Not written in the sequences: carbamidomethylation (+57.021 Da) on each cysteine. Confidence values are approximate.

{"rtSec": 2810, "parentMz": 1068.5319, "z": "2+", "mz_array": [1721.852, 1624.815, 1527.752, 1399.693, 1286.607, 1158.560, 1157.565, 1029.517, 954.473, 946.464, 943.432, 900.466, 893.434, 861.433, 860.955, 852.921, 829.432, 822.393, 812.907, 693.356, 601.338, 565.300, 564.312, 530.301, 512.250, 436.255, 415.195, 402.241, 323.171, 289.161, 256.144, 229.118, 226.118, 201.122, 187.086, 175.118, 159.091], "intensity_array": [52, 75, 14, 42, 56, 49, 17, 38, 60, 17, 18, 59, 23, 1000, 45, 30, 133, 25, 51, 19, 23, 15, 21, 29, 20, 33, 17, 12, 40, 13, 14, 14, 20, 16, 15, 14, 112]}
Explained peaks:
mz,ion
159.09,W immonium
175.12,y1
201.12,a2
226.12,PQ internal
229.12,b2
289.16,y2
323.17,PPQ internal
402.24,y3
415.20,b3
436.26,PPQL internal
512.25,b4
530.30,y5
564.31,PPQLQ internal
601.34,y6
693.36,PPQLQE internal
812.91,y15^2+
829.43,y8
852.92,y16-17^2+
861.43,y16^2+
900.47,y9
954.47,y17^2+
1029.52,y10
1158.56,y11
1286.61,y12
1399.69,y13
1527.75,y14
1624.82,y15
1721.85,y16
Candidate peptides:
1. EVWPPQLQEQ[+0.9840]APMAGALNR: 90%
2. EVWPPQLQ[+0.9840]EQAPMAGALNR: 10%
The doubt is over which residue is modified.
Elemental formula: C94H146N26O29S
Precursor neutral mass: 2135.049 Da
Residues the ladder does not order: E1-V2, P12-M13, G15-A16

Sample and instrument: Sample species: Homo sapiens. How were the ions fragmented? By HCD.